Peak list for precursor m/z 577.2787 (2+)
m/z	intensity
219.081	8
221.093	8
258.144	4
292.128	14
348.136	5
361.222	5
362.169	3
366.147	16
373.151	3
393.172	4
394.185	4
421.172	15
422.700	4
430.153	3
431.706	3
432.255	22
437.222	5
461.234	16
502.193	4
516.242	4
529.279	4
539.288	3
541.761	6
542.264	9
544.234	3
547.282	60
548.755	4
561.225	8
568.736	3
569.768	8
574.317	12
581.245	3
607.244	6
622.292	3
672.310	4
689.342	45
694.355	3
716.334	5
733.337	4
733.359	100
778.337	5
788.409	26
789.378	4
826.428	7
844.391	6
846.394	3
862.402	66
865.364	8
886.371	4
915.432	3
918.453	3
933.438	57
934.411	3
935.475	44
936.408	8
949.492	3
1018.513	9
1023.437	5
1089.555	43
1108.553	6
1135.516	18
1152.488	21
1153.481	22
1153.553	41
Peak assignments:
689.342,y6+
935.475,y8+
1153.553,precursor+
788.409,y7+
461.234,y4+
366.147,b3+
574.317,y5+
1018.513,y9-CH4SO+
219.081,b2+
541.761,y9++
348.136,b3-H2O+
672.310,y6-NH3+
516.242,b5-CH4SO+
258.144,y2-H2O+
362.169,int FVD
918.453,y8-NH3+
Proposed peptide: AM[Oxidation]FVDIGQEK 0.99
Molecular formula: C50H80N12O17S | Mass error: -4.9 ppm | Matched intensity: 29% | Bonds covered: 6 of 9 | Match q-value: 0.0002 | Source protein: Ribonuclease G (Amuc_0541, B2UP09) | Residues: 56-65 | Observed mass: 1152.543 Da | Order not fixed by the main ion series: G7-K10

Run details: The sample is from Akkermansia muciniphila ATCC BAA-835. Recorded for this sample: strain: ATCC BAA-835; treatment: monoculture; medium: BHI base medium; material: cell pellet; time: 24 h. Peptides were generated by digestion with trypsin. Acquisition was done on timsTOF Pro.